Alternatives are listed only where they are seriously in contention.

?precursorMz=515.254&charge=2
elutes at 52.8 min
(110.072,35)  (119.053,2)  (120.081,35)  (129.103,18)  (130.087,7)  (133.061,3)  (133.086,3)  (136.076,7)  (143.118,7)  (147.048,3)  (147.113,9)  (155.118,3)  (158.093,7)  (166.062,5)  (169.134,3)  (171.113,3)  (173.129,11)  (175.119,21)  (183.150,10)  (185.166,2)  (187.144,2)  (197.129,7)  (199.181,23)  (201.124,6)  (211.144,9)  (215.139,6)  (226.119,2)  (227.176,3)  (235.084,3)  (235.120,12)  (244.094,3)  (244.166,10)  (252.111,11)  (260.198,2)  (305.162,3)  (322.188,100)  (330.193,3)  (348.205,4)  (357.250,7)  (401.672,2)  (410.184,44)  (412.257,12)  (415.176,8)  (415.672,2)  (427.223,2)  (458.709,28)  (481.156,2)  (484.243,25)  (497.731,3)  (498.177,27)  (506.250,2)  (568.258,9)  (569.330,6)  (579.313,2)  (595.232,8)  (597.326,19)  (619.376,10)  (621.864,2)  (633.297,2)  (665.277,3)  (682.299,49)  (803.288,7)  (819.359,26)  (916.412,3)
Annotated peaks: 175.119: y(1); 322.188: y(2); 568.258: y(4); 682.299: y(5); 819.359: y(6); 410.184: y(6)^2; 916.412: y(7); 458.709: y(7)^2; 211.144: b(2); 348.205: b(3); 158.093: y(1)-17; 305.162: y(2)-17; 665.277: y(5)-17; 401.672: y(6)-17^2; 330.193: b(3)-18; 183.150: a(2); 506.250: prec-18^2; 235.120: PH internal; 252.111: HN internal; 498.177: HNMD internal; 595.232: PHNMD internal; 110.072: H immonium; 120.081: F immonium
Proposed sequence: LPHNMDFR
Est. probability: 0.99
Mods: none | Formula: C45H68N14O12S | Bond coverage: 6 of 7 | Species: Homo sapiens | Observed mass: 1028.493 Da | Order not fixed by the main ion series: M5-D6

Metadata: Sample origin: Homo sapiens. The spectra were recorded with HCD fragmentation.